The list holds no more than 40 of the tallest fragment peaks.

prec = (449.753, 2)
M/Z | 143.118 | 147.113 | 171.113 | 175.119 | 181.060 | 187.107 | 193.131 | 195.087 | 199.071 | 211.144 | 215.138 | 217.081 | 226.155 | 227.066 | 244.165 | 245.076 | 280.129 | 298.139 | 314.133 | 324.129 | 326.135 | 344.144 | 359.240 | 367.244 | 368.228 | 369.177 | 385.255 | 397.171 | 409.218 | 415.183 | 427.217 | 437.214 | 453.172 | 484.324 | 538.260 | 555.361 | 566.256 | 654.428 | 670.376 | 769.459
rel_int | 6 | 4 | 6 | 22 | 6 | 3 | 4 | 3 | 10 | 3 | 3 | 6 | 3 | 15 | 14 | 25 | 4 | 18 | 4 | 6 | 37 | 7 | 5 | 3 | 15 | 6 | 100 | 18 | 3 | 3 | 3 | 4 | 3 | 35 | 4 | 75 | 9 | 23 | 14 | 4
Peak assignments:
- y1+, 175.119
- y3+, 385.255
- y4+, 484.324
- y5+, 555.361
- y6+, 654.428
- y7+, 769.459
- b2+, 245.076
- b3+, 344.144
- b4+, 415.183
- y3-H2O+, 367.244
- y3-NH3+, 368.228
- b2-H2O+, 227.066
- b3-H2O+, 326.135
- b4-H2O+, 397.171
- a2+, 217.081
- internal VA-CO, 143.118
- internal VA, 171.113
- internal PI, 211.144
Matches: {"EDVAVPIR": 0.99}
PTMs: none | Formula: C39H67N11O13 | Backbone bonds with an ion: 6 of 7 | Protein match: Lipoamide acyltransferase component of branched-chain alpha-keto acid dehydrogenase complex, mitochondrial (dbt-1, Q23571) | Protein positions: 216-223 | Species: Caenorhabditis elegans | Precursor neutral mass: 897.491 Da

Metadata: Sample source (organism): Caenorhabditis elegans. Recorded for this sample: material: whole worm lysate, RNA bait pulldown; time: gravid adult; medium: NGM plates with E. coli HB101. Cleavage enzyme: trypsin. Instrument used: Q Exactive. Fragment m/z values are singly charged equivalents where a charge could be assigned, and as recorded otherwise.